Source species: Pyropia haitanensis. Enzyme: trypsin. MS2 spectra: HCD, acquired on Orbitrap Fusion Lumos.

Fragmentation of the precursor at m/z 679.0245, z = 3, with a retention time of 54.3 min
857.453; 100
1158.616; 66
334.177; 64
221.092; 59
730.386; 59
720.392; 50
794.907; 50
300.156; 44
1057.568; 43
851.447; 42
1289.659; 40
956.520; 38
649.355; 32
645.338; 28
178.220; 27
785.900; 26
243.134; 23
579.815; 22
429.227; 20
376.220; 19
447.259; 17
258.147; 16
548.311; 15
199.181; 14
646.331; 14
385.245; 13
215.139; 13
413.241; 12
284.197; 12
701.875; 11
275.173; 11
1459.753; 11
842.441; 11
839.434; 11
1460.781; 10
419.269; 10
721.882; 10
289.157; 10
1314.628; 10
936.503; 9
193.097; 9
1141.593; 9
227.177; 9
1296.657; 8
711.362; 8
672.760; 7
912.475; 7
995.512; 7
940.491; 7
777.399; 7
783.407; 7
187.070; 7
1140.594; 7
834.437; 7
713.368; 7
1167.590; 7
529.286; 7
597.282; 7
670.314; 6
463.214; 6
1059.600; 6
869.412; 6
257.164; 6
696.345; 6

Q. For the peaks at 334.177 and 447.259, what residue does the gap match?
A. The distance between the peaks is 113.082, which fits the residue mass of leucine or isoleucine (L/I), 113.084.

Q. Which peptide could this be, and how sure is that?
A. YGILEGLMTTVHATTATQK
P(correct): 0.99

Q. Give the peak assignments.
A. {"a2": 193.097, "int(IL-CO)": 199.181, "int(LE-CO)": 215.139, "b2": 221.092, "int(IL)": 227.177, "int(LE)": 243.134, "y2-H2O": 257.164, "y2-NH3": 258.147, "y2": 275.173, "int(GIL)": 284.197, "int(LEG)": 300.156, "b3": 334.177, "y3": 376.220, "int(GILE)": 413.241, "a4": 419.269, "y8++": 429.227, "b4": 447.259, "y10++": 529.286, "y5": 548.311, "y11++": 579.815, "y12++": 645.338, "y6": 649.355, "y13++": 701.875, "y7": 720.392, "y14-NH3++": 721.882, "y14++": 730.386, "b15-H2O++": 785.900, "b15++": 794.907, "y8-H2O": 839.434, "y16-H2O++": 842.441, "y16++": 851.447, "y8": 857.453, "y18++": 936.503, "y9": 956.520, "y10": 1057.568, "y11-H2O": 1140.594, "y11-NH3": 1141.593, "y11": 1158.616, "y12": 1289.659, "y14": 1459.753}

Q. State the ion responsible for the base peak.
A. mz=857.453; ion=y8; description=the last 8 residues (HATTATQK), charge 1+

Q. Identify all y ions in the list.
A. y2, y3, y5, y6, y7, y8, y9, y10, y11, y12, y13, y14, y16 and y18.